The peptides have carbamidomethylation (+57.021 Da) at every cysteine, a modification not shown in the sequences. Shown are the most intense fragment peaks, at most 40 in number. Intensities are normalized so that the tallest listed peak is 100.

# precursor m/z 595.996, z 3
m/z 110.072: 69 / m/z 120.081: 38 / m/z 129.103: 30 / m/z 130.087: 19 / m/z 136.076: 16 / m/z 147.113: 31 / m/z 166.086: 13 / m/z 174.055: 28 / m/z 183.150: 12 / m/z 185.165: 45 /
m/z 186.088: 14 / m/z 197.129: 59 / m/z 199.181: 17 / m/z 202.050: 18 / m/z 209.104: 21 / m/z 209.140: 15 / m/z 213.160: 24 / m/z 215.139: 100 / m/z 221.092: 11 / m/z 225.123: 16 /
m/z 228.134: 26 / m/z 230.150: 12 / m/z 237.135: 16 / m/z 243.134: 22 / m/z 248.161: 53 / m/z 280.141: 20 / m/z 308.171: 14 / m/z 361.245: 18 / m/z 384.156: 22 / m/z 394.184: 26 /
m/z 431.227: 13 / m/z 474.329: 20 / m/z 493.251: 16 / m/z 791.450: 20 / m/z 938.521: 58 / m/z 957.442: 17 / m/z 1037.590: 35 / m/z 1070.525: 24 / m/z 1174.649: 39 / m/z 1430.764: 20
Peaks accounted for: immonium H = 110.072, immonium F = 120.081, y1-H2O = 129.103, y1-NH3 = 130.087, y1 = 147.113, NA internal = 186.088, AH internal = 209.104, HV-CO internal = 209.140, a2 = 215.139, b2-H2O = 225.123, IN internal = 228.134, y2-H2O = 230.150, HV internal = 237.135, b2 = 243.134, y2 = 248.161, AAH internal = 280.141, AHV internal = 308.171, y3 = 361.245, NAAH internal = 394.184, y4 = 474.329, y7 = 791.450, y8 = 938.521, y9 = 1037.590, y10 = 1174.649, y13 = 1430.764
Best hit: ELINAAHVFTTDLLTK
Confidence in the match: 99%
Mods: none
Elemental formula: C81H132N20O25
Intensity explained: 69%
Bonds covered: 10 of 15
Taxon: Spodoptera frugiperda
Measured neutral mass: 1784.966 Da

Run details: The study covers Spodoptera frugiperda and Trichoplusia ni. Sample details: strain: Sf21; material: cells; extract: tryptic peptides, high pH reversed-phase prefractionated; method: MaxQuant Andromeda peak list, HCD FTMS. Peptides were generated by digestion with trypsin. The software merged each recognised isotope cluster into one peak at charge 1.